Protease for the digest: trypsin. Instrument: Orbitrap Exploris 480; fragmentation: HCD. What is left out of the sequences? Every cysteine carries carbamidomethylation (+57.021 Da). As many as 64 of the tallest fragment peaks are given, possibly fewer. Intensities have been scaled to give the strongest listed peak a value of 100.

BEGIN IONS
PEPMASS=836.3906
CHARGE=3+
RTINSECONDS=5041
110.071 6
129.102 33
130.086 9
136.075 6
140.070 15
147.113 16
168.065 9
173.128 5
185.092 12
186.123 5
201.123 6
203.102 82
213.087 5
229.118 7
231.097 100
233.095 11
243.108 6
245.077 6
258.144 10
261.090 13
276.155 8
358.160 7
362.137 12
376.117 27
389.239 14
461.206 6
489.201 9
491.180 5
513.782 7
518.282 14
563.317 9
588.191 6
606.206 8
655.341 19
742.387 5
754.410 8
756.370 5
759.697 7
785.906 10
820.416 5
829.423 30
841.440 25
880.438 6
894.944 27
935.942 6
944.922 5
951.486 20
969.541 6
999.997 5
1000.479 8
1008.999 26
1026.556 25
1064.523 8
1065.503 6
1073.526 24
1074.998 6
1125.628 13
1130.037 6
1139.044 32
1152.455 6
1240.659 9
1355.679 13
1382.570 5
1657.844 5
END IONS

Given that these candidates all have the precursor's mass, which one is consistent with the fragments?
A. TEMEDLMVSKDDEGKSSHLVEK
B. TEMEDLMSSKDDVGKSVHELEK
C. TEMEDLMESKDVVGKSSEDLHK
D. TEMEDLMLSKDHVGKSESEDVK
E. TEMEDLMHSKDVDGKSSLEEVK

B, TEMEDLMSSKDDVGKSVHELEK.

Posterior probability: 99%
Assignments: 110.07 = immonium H; 129.10 = y(1)-H2O; 130.09 = y(1)-NH3; 147.11 = y(1); 186.12 = internal GK; 201.12 = internal DL-CO; 203.10 = a(2); 213.09 = b(2)-H2O; 229.12 = internal DL; 231.10 = b(2); 233.10 = internal EM-CO; 245.08 = internal ED; 258.14 = y(2)-H2O; 261.09 = internal EM; 276.16 = y(2); 358.16 = internal EDL; 362.14 = b(3); 376.12 = internal MED; 389.24 = y(3); 489.20 = internal MEDL; 491.18 = b(4); 513.78 = y(9)^2; 518.28 = y(4); 563.32 = y(10)^2; 588.19 = b(5)-H2O; 606.21 = b(5); 655.34 = y(5); 742.39 = y(13)^2; 754.41 = y(6); 759.70 = y(20)^3; 785.91 = y(14)^2; 820.42 = y(15)-H2O^2; 829.42 = y(15)^2; 841.44 = y(7); 894.94 = y(16)^2; 951.49 = y(17)^2; 969.54 = y(8); 1000.00 = y(18)-H2O^2; 1000.48 = y(18)-NH3^2; 1009.00 = y(18)^2; 1026.56 = y(9); 1064.52 = y(19)-H2O^2; 1073.53 = y(19)^2; 1125.63 = y(10); 1130.04 = y(20)-H2O^2; 1139.04 = y(20)^2; 1240.66 = y(11); 1355.68 = y(12); 1657.84 = y(15)